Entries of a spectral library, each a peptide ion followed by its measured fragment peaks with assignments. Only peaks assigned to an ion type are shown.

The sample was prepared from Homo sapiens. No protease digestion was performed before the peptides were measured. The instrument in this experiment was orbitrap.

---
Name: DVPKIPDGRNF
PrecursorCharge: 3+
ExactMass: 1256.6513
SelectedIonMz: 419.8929
ms2:
  - mz: 88.040
    int: 19
    ion: "a1"
  - mz: 120.081
    int: 66
    ion: "immonium F"
  - mz: 187.108
    int: 999
    ion: "a2"
  - mz: 197.129
    int: 15
    ion: "int(VP)"
  - mz: 215.104
    int: 89
    ion: "b2"
  - mz: 226.155
    int: 380
    ion: "int(PK)"
  - mz: 339.240
    int: 389
    ion: "int(PKI)"
  - mz: 426.208
    int: 11
    ion: "int(PDGR)"
  - mz: 493.252
    int: 288
    ion: "y4"
  - mz: 522.282
    int: 19
    ion: "y9^2+"
  - mz: 608.278
    int: 54
    ion: "y5"
  - mz: 687.308
    int: 16
    ion: "y6-H2O"
  - mz: 705.332
    int: 866
    ion: "y6"
  - mz: 801.378
    int: 14
    ion: "y7-NH3"
  - mz: 818.419
    int: 244
    ion: "y7"
  - mz: 946.518
    int: 19
    ion: "y8"
Confidence in the match: secure, 99%

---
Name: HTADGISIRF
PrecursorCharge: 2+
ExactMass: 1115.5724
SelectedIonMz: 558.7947
ms2:
  - mz: 86.097
    int: 72
    ion: "immonium L/I"
  - mz: 110.072
    int: 999
    ion: "immonium H"
  - mz: 120.082
    int: 41
    ion: "immonium F"
  - mz: 201.123
    int: 24
    ion: "int(IS)"
  - mz: 211.119
    int: 54
    ion: "a2"
  - mz: 221.104
    int: 14
    ion: "b2-H2O"
  - mz: 239.114
    int: 239
    ion: "b2"
  - mz: 305.160
    int: 32
    ion: "y2-NH3"
  - mz: 407.167
    int: 13
    ion: "b4-H2O"
  - mz: 425.181
    int: 12
    ion: "b4"
  - mz: 522.304
    int: 19
    ion: "y4"
  - mz: 692.410
    int: 236
    ion: "y6"
  - mz: 807.437
    int: 69
    ion: "y7"
  - mz: 878.474
    int: 286
    ion: "y8"
  - mz: 951.497
    int: 43
    ion: "b9"
  - mz: 961.509
    int: 11
    ion: "y9-H2O"
  - mz: 979.519
    int: 214
    ion: "y9"
  - mz: 1116.579
    int: 84
    ion: "p"
Confidence in the match: secure, 99%

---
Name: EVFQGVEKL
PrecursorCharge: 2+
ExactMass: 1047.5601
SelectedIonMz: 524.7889
ms2:
  - mz: 84.046
    int: 59
    ion: "immonium E-H2O"
  - mz: 84.081
    int: 89
    ion: "immonium K-NH3"
  - mz: 86.097
    int: 400
    ion: "immonium L/I"
  - mz: 101.072
    int: 94
    ion: "immonium Q"
  - mz: 102.055
    int: 89
    ion: "a1"
  - mz: 120.081
    int: 999
    ion: "immonium F"
  - mz: 132.102
    int: 51
    ion: "y1"
  - mz: 201.124
    int: 754
    ion: "a2"
  - mz: 211.107
    int: 98
    ion: "b2-H2O"
  - mz: 229.119
    int: 196
    ion: "b2"
  - mz: 240.134
    int: 273
    ion: "int(EK-H2O)"
  - mz: 243.172
    int: 16
    ion: "y2-NH3"
  - mz: 258.145
    int: 81
    ion: "int(EK)"
  - mz: 260.197
    int: 246
    ion: "y2"
  - mz: 276.135
    int: 199
    ion: "int(FQ)"
  - mz: 285.157
    int: 29
    ion: "int(QGV)"
  - mz: 286.139
    int: 23
    ion: "int(GVE)"
  - mz: 333.156
    int: 44
    ion: "int(FQG)"
  - mz: 358.177
    int: 46
    ion: "b3-H2O"
  - mz: 371.230
    int: 61
    ion: "y3-H2O"
  - mz: 389.238
    int: 102
    ion: "y3"
  - mz: 432.228
    int: 28
    ion: "int(VFQG)"
  - mz: 486.240
    int: 19
    ion: "b4-H2O"
  - mz: 488.309
    int: 16
    ion: "y4"
  - mz: 543.254
    int: 117
    ion: "b5-H2O"
  - mz: 545.329
    int: 421
    ion: "y5"
  - mz: 561.266
    int: 26
    ion: "b5"
  - mz: 655.375
    int: 38
    ion: "y6-H2O"
  - mz: 656.361
    int: 226
    ion: "y6-NH3"
  - mz: 673.389
    int: 56
    ion: "y6"
  - mz: 820.459
    int: 344
    ion: "y7"
Confidence in the match: secure, 99%